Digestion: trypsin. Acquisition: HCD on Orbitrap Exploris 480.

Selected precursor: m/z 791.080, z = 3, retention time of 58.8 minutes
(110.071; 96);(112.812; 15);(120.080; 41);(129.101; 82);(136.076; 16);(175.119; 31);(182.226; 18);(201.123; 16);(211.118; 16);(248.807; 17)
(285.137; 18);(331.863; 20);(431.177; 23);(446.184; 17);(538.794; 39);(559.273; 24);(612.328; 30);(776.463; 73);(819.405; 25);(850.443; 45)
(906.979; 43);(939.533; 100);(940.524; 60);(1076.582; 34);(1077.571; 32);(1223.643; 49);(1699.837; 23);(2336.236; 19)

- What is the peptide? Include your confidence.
  ISDDKIFTDIFHYLEVLFR - very high

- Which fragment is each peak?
  y7	939.53
imm(H)	110.07
y6	776.46
y9	1223.64
y13^2+	850.44
y14^2+	906.98
imm(F)	120.08
y8^2+	538.79
y8	1076.58
y1	175.12
y9^2+	612.33
b5	559.27
b4	431.18
internal-SDDK	446.18
b2	201.12
imm(Y)	136.08

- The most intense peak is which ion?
  m/z 939.533 = y7; the last 7 residues (YLEVLFR), charge 1+.